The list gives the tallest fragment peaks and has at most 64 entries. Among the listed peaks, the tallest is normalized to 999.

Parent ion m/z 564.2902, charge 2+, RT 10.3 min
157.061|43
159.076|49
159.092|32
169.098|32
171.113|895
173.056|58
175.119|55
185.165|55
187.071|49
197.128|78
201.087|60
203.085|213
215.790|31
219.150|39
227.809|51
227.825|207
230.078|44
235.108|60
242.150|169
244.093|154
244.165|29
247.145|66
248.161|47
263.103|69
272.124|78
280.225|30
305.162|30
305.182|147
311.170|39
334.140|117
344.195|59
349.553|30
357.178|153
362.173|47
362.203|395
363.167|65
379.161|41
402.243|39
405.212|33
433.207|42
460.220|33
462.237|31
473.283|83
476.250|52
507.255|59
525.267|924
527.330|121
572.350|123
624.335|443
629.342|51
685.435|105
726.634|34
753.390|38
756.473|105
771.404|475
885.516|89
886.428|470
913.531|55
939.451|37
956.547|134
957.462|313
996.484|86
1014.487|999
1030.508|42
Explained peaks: y2 248.161, y3 305.182, y4 362.203, y5 525.267, y6 624.335, y7 771.404, y8 886.428, y9 957.462, y10 1014.487, b2 171.113, b3 242.150, b4 357.178, y4-18 344.195, y5-18 507.255, y7-18 753.390, y9-18 939.451, y10-18 996.484, GT internal 159.076, AD internal 187.071, FV-28 internal 219.150, DF-28 internal 235.108, GAD internal 244.093, FV internal 247.145, DF internal 263.103, ADF internal 334.140, DFV internal 362.173, YGGT internal 379.161, ADFV internal 433.207
Ranking:
  LGADFVYGGTK (very strong)
PTMs: none | Elemental formula: C52H78N12O16 | Theoretical neutral mass: 1126.5659 Da | Matched intensity: 73% | Residues whose order the peaks leave open: T10-K11

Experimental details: The protease here was trypsin. Which instrument? Orbitrap Exploris 240.